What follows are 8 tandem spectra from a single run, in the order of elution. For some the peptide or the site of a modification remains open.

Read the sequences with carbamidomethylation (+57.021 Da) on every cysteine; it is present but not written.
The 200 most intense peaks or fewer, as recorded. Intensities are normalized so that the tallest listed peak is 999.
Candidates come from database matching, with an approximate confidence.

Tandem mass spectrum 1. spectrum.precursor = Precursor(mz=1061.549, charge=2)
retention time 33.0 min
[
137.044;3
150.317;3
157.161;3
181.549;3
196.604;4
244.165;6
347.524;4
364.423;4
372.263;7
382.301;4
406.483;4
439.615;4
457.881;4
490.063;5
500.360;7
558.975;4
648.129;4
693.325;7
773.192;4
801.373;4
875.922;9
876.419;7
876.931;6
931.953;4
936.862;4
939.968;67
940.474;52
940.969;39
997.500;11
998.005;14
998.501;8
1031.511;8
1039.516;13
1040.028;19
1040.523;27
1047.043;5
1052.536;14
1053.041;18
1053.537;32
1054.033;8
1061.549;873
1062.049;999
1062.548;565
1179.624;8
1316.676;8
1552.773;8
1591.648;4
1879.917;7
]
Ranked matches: {"SNQTVYIHPSSSVAEKKPK with a sodium ion in place of a proton (+21.982 Da); the site is not settled": "40%"}
Observed mass: 2121.083 Da
Peaks accounted for: 244.165: y2; 372.263: y3; 500.360: y4; 1179.624: y11; 1316.676: y12; 693.325: b6; 1040.523: b9; 875.922: b16^2; 939.968: b17^2; 1052.536: precursor-18^2; 1061.549: precursor^2; 876.419: b16^2 iso1; 940.474: b17^2 iso1; 940.969: b17^2 iso2; 1053.041: precursor-18^2 iso1; 1053.537: precursor-18^2 iso2; 1054.033: precursor-18^2 iso3; 1062.049: precursor^2 iso1; 1062.548: precursor^2 iso2

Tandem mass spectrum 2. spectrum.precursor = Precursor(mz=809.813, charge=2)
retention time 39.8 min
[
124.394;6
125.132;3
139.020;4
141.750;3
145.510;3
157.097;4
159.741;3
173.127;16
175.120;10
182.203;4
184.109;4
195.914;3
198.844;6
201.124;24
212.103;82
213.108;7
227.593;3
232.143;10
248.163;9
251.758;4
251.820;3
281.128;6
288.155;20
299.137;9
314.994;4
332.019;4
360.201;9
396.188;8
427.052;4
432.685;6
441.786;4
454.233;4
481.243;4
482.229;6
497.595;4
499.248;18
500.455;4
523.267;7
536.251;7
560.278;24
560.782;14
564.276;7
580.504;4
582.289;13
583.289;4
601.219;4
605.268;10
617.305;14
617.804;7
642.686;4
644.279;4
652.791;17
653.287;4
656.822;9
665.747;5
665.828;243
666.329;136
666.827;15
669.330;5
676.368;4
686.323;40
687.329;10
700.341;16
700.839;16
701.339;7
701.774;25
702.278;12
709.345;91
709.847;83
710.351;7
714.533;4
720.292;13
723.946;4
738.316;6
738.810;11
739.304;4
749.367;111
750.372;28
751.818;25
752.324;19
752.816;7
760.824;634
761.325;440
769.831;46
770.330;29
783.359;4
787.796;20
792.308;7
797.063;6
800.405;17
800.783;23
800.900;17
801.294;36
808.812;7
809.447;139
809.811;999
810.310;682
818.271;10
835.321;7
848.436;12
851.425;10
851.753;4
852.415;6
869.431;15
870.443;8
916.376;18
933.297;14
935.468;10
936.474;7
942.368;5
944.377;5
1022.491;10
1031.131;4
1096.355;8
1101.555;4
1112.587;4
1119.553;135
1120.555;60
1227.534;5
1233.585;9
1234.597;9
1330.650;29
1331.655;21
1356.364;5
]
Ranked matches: {"TDRYS[Phospho]DDYYQGR": "99%"}
PTMs: phosphorylation on S5
Intensity explained: 61%
Backbone bonds with an ion: 9 of 11
Observed mass: 1617.611 Da
Peaks accounted for: 175.120: y1; 232.143: y2; 360.201: y3; 523.267: y4; 686.323: y5; 916.376: y7; 701.774: y10^2; 536.251: b4; 818.271: b6; 933.297: b7; 1096.355: b8; 652.791: y10-98^2; 605.268: b5-98; 720.292: b6-98; 835.321: b7-98; 760.824: precursor-98^2; 801.294: precursor-17^2; 809.811: precursor^2; 653.287: y10-98^2 iso1; 687.329: y5 iso1; 702.278: y10^2 iso1; 761.325: precursor-98^2 iso1; 810.310: precursor^2 iso1

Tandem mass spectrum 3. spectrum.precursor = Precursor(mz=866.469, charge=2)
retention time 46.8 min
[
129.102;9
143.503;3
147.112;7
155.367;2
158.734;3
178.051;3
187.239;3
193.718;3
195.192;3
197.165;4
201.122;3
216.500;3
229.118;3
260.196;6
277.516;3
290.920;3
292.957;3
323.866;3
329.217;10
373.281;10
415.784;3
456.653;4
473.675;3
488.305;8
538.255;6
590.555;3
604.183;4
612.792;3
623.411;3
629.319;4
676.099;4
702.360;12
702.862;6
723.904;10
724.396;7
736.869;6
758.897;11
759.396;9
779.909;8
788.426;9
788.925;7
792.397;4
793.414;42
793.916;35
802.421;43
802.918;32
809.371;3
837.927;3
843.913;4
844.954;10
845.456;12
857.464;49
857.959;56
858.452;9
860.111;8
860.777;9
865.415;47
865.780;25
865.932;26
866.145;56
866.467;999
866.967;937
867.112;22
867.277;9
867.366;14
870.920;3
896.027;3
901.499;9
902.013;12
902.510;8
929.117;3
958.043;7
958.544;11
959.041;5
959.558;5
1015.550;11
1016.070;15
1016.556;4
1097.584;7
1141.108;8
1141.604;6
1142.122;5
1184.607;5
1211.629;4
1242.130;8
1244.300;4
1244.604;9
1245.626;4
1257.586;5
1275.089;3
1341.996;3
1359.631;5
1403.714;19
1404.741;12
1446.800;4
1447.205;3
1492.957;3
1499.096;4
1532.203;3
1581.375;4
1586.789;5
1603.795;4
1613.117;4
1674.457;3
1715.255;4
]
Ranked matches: {"KSLPVYQYKDDLLK, carrying a sodium ion in place of a proton (+21.982 Da) at an undetermined site": "90%"}
Observed mass: 1730.923 Da
Peaks accounted for: 147.112: y1; 260.196: y2; 373.281: y3; 488.305: y4; 1403.714: y11; 702.360: y11^2; 758.897: y12^2; 802.421: y13^2; 329.217: b3; 736.869: b12^2; 793.414: b13^2; 129.102: y1-18; 1586.789: y13-17; 857.464: precursor-18^2; 866.467: precursor^2; 201.122: int. SL; 229.118: int. DL; 702.862: y11^2 iso1; 759.396: y12^2 iso1; 793.916: b13^2 iso1; 802.918: y13^2 iso1; 857.959: precursor-18^2 iso1; 866.967: precursor^2 iso1

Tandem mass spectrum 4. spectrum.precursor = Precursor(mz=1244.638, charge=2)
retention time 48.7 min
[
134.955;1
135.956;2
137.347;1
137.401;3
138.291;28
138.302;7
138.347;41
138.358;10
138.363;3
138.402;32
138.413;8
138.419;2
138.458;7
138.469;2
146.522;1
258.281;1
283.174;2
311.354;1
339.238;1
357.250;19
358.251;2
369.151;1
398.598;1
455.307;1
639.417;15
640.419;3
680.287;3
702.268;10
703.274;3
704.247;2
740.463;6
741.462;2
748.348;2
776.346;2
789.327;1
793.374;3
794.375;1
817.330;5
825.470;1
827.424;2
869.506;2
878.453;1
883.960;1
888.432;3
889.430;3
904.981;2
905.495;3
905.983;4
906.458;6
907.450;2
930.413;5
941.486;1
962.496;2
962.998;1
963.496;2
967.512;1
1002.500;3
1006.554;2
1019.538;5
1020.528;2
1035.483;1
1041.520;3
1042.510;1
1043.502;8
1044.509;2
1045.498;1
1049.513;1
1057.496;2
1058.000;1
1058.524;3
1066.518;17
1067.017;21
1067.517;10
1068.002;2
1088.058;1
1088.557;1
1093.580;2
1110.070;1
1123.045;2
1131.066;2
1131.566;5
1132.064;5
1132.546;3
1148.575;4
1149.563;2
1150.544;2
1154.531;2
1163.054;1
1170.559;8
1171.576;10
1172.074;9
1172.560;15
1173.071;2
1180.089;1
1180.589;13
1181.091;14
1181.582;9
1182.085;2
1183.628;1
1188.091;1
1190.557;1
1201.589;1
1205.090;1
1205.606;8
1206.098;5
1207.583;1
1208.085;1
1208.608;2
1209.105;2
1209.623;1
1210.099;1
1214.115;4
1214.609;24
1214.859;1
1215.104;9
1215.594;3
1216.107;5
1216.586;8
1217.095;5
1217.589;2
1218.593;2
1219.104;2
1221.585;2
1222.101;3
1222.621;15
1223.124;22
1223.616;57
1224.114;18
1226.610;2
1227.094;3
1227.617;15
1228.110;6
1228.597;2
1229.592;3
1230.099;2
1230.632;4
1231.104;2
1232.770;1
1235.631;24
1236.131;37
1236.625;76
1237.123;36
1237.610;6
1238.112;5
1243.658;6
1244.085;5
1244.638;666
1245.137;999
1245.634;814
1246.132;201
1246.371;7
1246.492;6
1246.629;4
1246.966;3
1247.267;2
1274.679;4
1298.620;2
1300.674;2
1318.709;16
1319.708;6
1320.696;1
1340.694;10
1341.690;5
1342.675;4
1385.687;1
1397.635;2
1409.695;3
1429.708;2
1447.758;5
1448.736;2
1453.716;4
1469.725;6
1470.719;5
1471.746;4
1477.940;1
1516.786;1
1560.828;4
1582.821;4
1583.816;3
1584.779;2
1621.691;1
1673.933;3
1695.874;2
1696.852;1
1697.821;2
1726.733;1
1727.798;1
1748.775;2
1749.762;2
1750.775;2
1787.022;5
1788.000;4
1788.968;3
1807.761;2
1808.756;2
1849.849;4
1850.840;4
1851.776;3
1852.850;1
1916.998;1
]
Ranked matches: {"LNSSYDLLIEPQSHETPGKPLK with a sodium ion in place of a proton (+21.982 Da) (unlocalised)": "90%"}
Observed mass: 2487.261 Da
Peaks accounted for: 357.250: y3; 639.417: y6; 740.463: y7; 869.506: y8; 1006.554: y9; 1093.580: y10; 1318.709: y12; 1469.725: y13; 1582.821: y14; 1695.874: y15; 904.981: y16^2; 962.496: y17^2; 1131.066: y20^2; 1188.091: y21^2; 680.287: b6; 793.374: b7; 906.458: b8; 1019.538: b9; 1170.559: b10; 1748.775: b15; 1849.849: b16; 1066.518: b19^2; 1171.576: b21^2; 339.238: y3-18; 1300.674: y12-18; 776.346: b7-17; 888.432: b8-18; 889.430: b8-17; 1002.500: b9-17; 1057.496: b19-18^2; 1163.054: b21-17^2; 878.453: a8; 1235.631: precursor-18^2; 1244.638: precursor^2; 283.174: int. PGK; 358.251: y3 iso1; 640.419: y6 iso1; 741.462: y7 iso1; 794.375: b7 iso1; 962.998: y17^2 iso1; 963.496: y17^2 iso2; 1058.000: b19-18^2 iso1; 1067.017: b19^2 iso1; 1067.517: b19^2 iso2; 1131.566: y20^2 iso1; 1132.064: y20^2 iso2; 1172.074: b21^2 iso1; 1236.131: precursor-18^2 iso1; 1236.625: precursor-18^2 iso2; 1237.123: precursor-18^2 iso3; 1245.137: precursor^2 iso1; 1245.634: precursor^2 iso2; 1246.132: precursor^2 iso3; 1319.708: y12 iso1; 1470.719: y13 iso1; 1583.816: y14 iso1; 1850.840: b16 iso1

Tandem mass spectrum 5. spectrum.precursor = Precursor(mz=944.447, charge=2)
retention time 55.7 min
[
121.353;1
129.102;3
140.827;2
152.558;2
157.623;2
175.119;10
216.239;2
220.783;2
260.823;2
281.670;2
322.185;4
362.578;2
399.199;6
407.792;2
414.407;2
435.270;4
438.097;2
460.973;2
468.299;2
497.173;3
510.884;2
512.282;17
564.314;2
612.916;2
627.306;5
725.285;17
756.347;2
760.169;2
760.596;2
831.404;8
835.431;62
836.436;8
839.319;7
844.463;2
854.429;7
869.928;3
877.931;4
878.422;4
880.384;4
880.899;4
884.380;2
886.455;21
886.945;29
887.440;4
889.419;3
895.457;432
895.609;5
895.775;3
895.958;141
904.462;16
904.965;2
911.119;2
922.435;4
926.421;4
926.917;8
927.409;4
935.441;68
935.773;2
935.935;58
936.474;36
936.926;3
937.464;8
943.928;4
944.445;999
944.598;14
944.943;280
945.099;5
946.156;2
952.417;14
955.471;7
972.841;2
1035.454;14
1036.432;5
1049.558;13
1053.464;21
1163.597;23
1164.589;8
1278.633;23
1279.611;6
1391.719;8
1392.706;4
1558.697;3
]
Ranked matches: {"KS[Phospho]NSIDNLTPSSELFR": "50%", "KSNS[Phospho]IDNLTPSSELFR": "45%"}
Observed mass: 1886.879 Da
Peaks accounted for (top candidate): 175.119: y1; 322.185: y2; 435.270: y3; 564.314: y4; 835.431: y7; 936.474: y8; 1049.558: y9; 1163.597: y10; 1278.633: y11; 1391.719: y12; 880.384: y15^2; 497.173: b4; 725.285: b6; 839.319: b7; 952.417: b8; 1053.464: b9; 831.404: y15-98^2; 399.199: b4-98; 512.282: b5-98; 627.306: b6-98; 854.429: b8-98; 955.471: b9-98; 1035.454: b9-18; 1036.432: b9-17; 895.457: precursor-98^2; 935.441: precursor-18^2; 944.445: precursor^2; 836.436: y7 iso1; 895.958: precursor-98^2 iso1; 935.935: precursor-18^2 iso1; 944.943: precursor^2 iso1

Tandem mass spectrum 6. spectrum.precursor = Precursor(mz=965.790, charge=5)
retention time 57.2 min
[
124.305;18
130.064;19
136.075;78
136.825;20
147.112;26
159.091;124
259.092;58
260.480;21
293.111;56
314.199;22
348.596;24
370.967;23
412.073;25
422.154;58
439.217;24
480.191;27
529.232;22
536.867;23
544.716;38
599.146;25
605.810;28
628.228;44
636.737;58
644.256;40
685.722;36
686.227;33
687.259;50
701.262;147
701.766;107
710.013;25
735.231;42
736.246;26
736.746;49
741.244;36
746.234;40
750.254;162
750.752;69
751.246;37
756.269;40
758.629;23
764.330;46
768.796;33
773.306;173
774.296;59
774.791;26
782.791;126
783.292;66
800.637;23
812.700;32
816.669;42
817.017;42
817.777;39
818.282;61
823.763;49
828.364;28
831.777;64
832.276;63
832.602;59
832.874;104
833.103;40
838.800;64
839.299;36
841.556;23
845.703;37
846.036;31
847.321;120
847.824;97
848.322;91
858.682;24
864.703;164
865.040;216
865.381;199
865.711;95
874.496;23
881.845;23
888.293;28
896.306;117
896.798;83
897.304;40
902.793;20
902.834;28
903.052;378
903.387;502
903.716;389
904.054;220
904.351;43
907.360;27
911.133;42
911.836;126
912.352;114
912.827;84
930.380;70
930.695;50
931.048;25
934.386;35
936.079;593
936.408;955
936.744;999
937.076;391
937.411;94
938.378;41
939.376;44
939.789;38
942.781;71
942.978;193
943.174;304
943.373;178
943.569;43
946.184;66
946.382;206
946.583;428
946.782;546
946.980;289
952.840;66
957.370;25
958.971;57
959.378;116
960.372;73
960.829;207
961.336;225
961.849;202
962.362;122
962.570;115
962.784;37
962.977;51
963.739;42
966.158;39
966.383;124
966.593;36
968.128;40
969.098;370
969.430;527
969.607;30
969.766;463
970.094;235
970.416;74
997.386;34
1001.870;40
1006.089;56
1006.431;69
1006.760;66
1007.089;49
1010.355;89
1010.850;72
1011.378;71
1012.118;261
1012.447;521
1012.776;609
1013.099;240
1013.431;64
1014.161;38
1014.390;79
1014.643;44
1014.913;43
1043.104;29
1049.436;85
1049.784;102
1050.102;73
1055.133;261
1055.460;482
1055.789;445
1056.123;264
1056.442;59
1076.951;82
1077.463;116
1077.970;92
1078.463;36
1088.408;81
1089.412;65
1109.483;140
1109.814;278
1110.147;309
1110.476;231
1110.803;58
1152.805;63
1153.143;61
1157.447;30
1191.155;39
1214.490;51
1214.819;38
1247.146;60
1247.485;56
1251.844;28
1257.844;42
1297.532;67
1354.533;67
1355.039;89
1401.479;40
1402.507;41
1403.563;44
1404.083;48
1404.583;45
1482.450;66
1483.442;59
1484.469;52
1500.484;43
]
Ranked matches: {"QRDEDEWES[Phospho]DEYEEVVDGSASHPIEEDSVSTDFQNHDYEK": "85%"}
PTMs: phosphorylation on S9
Intensity explained: 68%
Backbone bonds with an ion: 18 of 39
Observed mass: 4823.914 Da
Peaks accounted for: 147.112: y1; 439.217: y3; 1076.951: y18^2; 845.703: y22^3; 864.703: y23^3; 903.052: y24^3; 936.079: y25^3; 969.098: y26^3; 1012.118: y27^3; 1055.133: y28^3; 1109.483: y29^3; 529.232: b4; 644.256: b5; 773.306: b6; 959.378: b7; 480.191: b7^2; 1088.408: b8; 544.716: b8^2; 628.228: b9^2; 685.722: b10^2; 750.254: b11^2; 831.777: b12^2; 896.306: b13^2; 960.829: b14^2; 1010.355: b15^2; 756.269: b6-17; 1157.447: b9-98; 636.737: b10-98^2; 1482.450: b11-17; 701.262: b11-98^2; 741.244: b11-18^2; 782.791: b12-98^2; 847.321: b13-98^2; 911.836: b14-98^2; 946.184: precursor-98^5; 259.092: int. EE; 293.111: int. EY; 412.073: int. ES[Phospho]D; 422.154: int. EYE; 136.075: Y immonium; 159.091: W immonium; 686.227: b10^2 iso1; 701.766: b11-98^2 iso1; 750.752: b11^2 iso1; 783.292: b12-98^2 iso1; 832.276: b12^2 iso1; 846.036: y22^3 iso1; 847.824: b13-98^2 iso1; 848.322: b13-98^2 iso2; 865.040: y23^3 iso1; 865.381: y23^3 iso2; 865.711: y23^3 iso3; 903.387: y24^3 iso1; 903.716: y24^3 iso2; 904.054: y24^3 iso3; 936.408: y25^3 iso1; 936.744: y25^3 iso2; 937.076: y25^3 iso3; 946.382: precursor-98^5 iso1; 946.583: precursor-98^5 iso2; 946.782: precursor-98^5 iso3; 961.336: b14^2 iso1; 969.430: y26^3 iso1; 969.766: y26^3 iso2; 970.094: y26^3 iso3; 1010.850: b15^2 iso1; 1012.447: y27^3 iso1; 1012.776: y27^3 iso2; 1055.460: y28^3 iso1; 1055.789: y28^3 iso2; 1056.123: y28^3 iso3; 1089.412: b8 iso1; 1109.814: y29^3 iso1; 1110.147: y29^3 iso2; 1110.476: y29^3 iso3; 1483.442: b11-17 iso1

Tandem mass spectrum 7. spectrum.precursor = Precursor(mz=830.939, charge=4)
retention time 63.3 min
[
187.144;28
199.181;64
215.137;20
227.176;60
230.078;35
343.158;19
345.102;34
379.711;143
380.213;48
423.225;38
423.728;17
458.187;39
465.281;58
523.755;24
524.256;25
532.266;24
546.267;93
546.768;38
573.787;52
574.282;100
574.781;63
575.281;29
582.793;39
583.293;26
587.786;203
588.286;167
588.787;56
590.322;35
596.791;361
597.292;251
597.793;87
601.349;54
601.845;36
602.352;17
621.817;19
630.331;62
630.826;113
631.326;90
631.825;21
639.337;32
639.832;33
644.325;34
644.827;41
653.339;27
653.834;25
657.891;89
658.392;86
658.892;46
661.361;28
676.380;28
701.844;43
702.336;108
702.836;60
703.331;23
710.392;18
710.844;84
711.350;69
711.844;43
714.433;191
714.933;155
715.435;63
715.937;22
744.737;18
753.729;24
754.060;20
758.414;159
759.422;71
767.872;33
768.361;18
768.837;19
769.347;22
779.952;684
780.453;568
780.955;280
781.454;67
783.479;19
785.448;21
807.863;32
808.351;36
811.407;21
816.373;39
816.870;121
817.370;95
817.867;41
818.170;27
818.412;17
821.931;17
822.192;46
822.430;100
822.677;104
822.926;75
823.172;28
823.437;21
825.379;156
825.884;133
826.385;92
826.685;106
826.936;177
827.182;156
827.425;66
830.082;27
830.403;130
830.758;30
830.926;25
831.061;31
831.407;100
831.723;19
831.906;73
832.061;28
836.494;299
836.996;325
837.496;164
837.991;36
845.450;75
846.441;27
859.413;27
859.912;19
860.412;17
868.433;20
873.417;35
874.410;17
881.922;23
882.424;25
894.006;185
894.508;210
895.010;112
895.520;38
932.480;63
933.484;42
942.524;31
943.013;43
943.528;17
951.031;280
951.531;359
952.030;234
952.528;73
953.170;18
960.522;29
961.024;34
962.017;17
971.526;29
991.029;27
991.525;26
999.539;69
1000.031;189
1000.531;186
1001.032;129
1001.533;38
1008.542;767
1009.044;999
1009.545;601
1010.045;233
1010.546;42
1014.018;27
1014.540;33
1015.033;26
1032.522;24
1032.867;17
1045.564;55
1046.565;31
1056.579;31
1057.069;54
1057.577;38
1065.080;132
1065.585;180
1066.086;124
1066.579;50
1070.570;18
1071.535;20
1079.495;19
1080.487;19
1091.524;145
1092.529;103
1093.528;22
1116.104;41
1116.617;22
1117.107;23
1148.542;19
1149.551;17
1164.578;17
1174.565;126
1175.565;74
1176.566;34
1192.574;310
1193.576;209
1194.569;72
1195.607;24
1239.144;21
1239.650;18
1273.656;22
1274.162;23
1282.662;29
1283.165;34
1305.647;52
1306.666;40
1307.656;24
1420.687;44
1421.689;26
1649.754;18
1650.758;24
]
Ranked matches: none found
Observed mass: 3319.727 Da

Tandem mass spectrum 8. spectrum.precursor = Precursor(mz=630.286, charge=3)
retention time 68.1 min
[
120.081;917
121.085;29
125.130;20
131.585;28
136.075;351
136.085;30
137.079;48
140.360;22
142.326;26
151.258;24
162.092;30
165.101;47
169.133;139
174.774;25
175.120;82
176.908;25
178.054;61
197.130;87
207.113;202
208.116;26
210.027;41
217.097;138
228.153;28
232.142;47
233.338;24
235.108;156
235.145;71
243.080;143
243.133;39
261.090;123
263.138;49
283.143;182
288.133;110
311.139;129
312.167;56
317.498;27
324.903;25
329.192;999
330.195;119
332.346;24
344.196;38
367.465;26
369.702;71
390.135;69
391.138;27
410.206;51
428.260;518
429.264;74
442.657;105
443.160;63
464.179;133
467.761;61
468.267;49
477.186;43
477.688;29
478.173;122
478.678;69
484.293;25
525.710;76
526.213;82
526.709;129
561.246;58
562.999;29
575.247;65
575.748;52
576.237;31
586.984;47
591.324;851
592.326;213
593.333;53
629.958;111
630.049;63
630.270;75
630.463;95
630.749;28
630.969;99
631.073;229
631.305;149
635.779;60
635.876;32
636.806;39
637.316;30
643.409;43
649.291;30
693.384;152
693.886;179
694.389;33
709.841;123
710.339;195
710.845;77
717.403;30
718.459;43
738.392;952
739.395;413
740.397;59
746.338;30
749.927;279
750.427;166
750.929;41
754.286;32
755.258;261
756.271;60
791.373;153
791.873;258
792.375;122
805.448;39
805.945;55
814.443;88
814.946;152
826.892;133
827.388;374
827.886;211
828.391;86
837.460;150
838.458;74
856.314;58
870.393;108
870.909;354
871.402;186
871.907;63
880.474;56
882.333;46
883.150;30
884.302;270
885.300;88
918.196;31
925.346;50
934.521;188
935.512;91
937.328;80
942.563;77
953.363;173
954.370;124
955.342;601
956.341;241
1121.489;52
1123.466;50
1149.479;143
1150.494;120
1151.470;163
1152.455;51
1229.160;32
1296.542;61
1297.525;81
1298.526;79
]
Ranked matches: {"FSAYFDEAPVFYVPGR with an aluminium ion in place of three protons (+23.958 Da) (unlocalised)": "90%"}
Observed mass: 1887.836 Da
Peaks accounted for: 175.120: y1; 232.142: y2; 329.192: y3; 165.101: y3^2; 428.260: y4; 591.324: y5; 738.392: y6; 369.702: y6^2; 837.460: y7; 934.521: y8; 467.761: y8^2; 235.108: b2; 755.258: b6; 884.302: b7; 955.342: b8; 1151.470: b10; 312.167: y3-17; 217.097: b2-18; 288.133: b3-18; 937.328: b8-18; 207.113: a2; 856.314: a7; 1123.466: a10; 169.133: int. PV-28; 197.130: int. PV; 235.145: int. YV-28; 263.138: int. YV; 283.143: int. YF-28; 311.139: int. YF; 344.196: int. PVF; 410.206: int. VFY; 120.081: F immonium; 136.075: Y immonium; 121.085: F immonium iso1; 137.079: Y immonium iso1; 208.116: a2 iso1; 330.195: y3 iso1; 429.264: y4 iso1; 468.267: y8^2 iso1; 592.326: y5 iso1; 593.333: y5 iso2; 739.395: y6 iso1; 740.397: y6 iso2; 838.458: y7 iso1; 885.300: b7 iso1; 956.341: b8 iso1

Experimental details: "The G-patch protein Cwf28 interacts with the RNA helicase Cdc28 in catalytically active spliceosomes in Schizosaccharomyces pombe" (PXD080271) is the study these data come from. Sample: Schizosaccharomyces pombe. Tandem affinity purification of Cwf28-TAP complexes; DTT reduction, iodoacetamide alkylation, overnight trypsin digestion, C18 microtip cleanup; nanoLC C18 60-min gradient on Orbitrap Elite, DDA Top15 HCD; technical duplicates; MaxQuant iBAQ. Experimental condition: strain: h- cwf28-TAP::KanMX4; genotype: Cwf28 C-terminally TAP-tagged; material: tandem affinity purification eluate from cells; treatment: bait: Cwf28-TAP; medium: YE + 5S, 32 °C; extract: tandem affinity purification, tryptic digest. Digested with trypsin. Spectra from LTQ Orbitrap Elite, fragmentation method HCD.